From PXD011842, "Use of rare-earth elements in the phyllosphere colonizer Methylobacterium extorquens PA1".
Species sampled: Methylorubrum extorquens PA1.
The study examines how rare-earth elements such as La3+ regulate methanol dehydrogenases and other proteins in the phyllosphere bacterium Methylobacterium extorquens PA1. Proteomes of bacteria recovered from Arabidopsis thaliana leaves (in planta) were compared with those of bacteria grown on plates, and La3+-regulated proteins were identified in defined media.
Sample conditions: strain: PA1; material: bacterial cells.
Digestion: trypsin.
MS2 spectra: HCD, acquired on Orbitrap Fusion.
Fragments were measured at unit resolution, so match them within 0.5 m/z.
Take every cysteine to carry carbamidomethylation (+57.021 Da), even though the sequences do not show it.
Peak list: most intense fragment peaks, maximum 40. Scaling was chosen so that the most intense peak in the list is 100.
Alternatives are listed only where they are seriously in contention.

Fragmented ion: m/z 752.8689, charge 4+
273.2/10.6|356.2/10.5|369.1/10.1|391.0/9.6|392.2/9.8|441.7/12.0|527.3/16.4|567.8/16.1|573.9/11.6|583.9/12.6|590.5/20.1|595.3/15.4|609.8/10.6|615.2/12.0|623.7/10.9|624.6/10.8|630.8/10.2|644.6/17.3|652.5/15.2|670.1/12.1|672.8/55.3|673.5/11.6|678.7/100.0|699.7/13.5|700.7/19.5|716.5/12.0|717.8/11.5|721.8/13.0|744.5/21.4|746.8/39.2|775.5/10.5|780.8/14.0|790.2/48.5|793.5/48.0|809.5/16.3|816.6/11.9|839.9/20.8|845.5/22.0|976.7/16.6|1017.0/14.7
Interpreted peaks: [(583.9, "y11 2+"), (746.8, "y14 2+ +PEV"), (790.2, "y15 2+ +S"), (1017.0, "y20 2+"), (678.7, "y20 3+"), (615.2, "b7"), (744.5, "b8 +E"), (845.5, "b9 +T"), (809.5, "y7-NH3")]
Hits:
#1 AADKASAETMPGSNVSPEVLGAVQNQHSGR (confidence 90%)
Molecular formula: C123H202N40O46S | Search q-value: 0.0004 | Neutral mass: 3007.446 Da | Stretches of unproven order: A1-A7, P11-V15, P17-V19, L20-R30